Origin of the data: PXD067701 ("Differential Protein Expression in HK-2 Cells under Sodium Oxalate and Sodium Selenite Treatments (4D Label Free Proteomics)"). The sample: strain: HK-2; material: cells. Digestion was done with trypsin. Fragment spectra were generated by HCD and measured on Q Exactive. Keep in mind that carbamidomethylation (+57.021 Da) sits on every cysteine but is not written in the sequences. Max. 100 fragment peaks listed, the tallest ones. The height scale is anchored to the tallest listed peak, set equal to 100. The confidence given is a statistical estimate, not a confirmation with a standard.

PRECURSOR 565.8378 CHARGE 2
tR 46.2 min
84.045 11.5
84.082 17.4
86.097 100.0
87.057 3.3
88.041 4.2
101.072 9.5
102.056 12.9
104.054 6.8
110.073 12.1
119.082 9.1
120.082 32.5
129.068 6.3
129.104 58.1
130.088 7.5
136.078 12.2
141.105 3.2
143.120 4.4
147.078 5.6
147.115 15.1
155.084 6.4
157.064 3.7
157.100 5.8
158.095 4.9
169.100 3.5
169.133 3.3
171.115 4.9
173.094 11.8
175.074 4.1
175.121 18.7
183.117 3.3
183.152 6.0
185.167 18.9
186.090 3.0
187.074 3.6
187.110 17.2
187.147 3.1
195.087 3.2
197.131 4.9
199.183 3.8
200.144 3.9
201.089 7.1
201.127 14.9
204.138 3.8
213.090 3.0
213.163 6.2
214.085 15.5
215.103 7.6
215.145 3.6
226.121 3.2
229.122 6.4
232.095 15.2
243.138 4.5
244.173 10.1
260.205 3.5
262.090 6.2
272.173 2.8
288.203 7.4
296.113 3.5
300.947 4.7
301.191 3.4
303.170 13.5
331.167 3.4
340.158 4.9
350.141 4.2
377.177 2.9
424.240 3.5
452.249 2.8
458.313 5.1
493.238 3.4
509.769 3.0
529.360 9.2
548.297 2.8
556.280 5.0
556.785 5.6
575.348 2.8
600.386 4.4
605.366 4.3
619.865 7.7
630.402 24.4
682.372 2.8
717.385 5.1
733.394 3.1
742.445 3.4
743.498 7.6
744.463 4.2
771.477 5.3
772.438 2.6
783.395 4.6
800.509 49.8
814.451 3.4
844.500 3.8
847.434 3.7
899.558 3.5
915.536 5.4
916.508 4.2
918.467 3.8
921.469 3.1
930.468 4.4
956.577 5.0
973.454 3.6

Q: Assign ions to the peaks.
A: y1 +R (175.121); y2 +L (288.203); y4 +AV (458.313); y5 +A (529.360); y6 +T (630.402); y7 +L (743.498); y8 +G (800.509); b2 +SS (175.074); b3 +G (232.095); b4 +V (331.167); y1-NH3 (158.095); b2-H2O (157.064); b3-H2O (214.085); a2 (147.078); a4 (303.170); imm. L/I (86.097)

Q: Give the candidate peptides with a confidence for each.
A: SSGVGLTAAVLR
Reliability: 0.99

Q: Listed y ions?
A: y1, y2, y4, y5, y6, y7 and y8.

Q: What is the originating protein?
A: DNA replication licensing factor MCM7 (MCM7, P33993), residues 409 to 420.

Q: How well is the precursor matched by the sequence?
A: Theoretical m/z 565.8300; mass error +13.7 ppm.

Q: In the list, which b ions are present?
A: b2, b3 and b4.